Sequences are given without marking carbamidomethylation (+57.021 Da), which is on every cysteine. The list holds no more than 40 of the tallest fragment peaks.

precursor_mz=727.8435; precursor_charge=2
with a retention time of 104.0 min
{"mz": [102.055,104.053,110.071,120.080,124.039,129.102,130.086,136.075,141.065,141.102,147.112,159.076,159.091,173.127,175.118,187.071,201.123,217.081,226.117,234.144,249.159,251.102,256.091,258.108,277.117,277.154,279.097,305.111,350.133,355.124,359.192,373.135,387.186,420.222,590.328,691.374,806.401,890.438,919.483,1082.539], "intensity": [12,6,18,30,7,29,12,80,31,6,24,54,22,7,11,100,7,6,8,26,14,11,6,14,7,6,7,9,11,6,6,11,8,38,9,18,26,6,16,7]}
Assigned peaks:
147.11,y1
234.14,y2
420.22,y3
590.33,y5
691.37,y6
806.40,y7
919.48,y8
1082.54,y9
187.07,b2
258.11,b3
373.14,b4
129.10,y1-H2O
130.09,y1-NH3
355.12,b4-H2O
159.08,a2
217.08,internal-DT
249.16,internal-YL-CO
251.10,internal-DY-CO
277.15,internal-YL
279.10,internal-DY
350.13,internal-ADY
387.19,internal-LDTG
102.06,E immonium
136.08,Y immonium
159.09,W immonium
Peptide candidates:
#1 GEADYLDTGIWSK - 0.99
Mods: none; Chemical formula: C65H95N15O23; Theoretical neutral mass: 1453.6725 Da; Explained intensity: 77%; Bonds covered: 10 of 12; Neutral mass: 1453.672 Da; Stretches of unproven order: G1-E2, G9-I10

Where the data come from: The protease used was trypsin. The fragmentation method was HCD, and the measurements were made on Q Exactive.